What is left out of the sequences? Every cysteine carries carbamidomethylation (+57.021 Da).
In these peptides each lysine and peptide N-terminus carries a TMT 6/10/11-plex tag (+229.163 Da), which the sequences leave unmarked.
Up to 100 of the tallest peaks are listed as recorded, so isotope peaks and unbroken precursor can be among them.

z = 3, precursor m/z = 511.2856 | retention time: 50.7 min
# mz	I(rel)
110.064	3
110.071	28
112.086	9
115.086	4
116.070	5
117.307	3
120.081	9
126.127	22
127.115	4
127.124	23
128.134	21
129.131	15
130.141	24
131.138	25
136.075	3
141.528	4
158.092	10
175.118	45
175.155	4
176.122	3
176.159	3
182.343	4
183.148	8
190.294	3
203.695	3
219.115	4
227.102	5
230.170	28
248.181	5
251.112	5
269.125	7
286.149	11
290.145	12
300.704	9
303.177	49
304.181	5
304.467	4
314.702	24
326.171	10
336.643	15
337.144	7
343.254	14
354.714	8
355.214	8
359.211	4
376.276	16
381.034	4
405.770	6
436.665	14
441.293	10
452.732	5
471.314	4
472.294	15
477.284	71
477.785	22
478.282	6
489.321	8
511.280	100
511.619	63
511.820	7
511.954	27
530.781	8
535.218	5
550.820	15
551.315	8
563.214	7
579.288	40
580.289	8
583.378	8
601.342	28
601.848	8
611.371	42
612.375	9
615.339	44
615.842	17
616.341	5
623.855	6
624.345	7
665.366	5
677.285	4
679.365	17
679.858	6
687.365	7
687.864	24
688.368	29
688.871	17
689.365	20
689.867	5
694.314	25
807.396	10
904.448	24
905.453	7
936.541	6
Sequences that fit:
- LERPLDFEQR	confident, 99%
Mods: only the fixed ones | Elemental formula: C65[13C]4H111N18[15N]O20 | Calculated mass: 1530.8357 Da | Precursor error: -0.5 ppm | Share of listed intensity explained: 56% | Bond coverage: 9 of 9 | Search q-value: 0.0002 | Observed mass: 1530.835 Da | Stretches of unproven order: none
Assigned peaks: 112.09 = immonium R-NH3; 120.08 = immonium F; 126.13 = reporter; 127.12 = reporter; 128.13 = reporter; 129.13 = reporter; 130.14 = reporter; 131.14 = reporter; 158.09 = y1-NH3; 175.12 = y1; 176.12 = y1 13C; 230.17 = whole tag; 286.15 = y2-NH3; 290.15 = y4(2+); 303.18 = y2; 304.18 = y2 13C; 314.70 = b3(2+); 326.17 = internal PLD; 343.25 = b1; 354.71 = b4-NH3(2+); 452.73 = y7(2+); 472.29 = b2; 477.28 = b6(2+); 477.79 = b6(2+) 13C; 530.78 = y8(2+); 550.82 = b7(2+); 579.29 = y4; 580.29 = y4 13C; 611.37 = b3-NH3; 612.38 = b3-NH3 13C; 615.34 = b8(2+); 615.84 = b8(2+) 13C; 616.34 = b8(2+) 13C2; 677.29 = y5-NH3; 679.37 = b9(2+); 694.31 = y5; 807.40 = y6; 904.45 = y7; 905.45 = y7 13C; 936.54 = b6-NH3

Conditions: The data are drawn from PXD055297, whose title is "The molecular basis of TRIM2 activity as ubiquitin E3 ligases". The study's record names Homo sapiens and Mus musculus. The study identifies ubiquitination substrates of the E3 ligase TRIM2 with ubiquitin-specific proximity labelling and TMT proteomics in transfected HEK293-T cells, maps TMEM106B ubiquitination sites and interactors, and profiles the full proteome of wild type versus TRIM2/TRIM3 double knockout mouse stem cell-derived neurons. Sample details: method: TMT isobaric labelling, high pH reversed-phase fractionation, nanoLC-MS/MS DDA; fraction: fraction 10. Digestion was done with trypsin. Method used for fragmentation: HCD.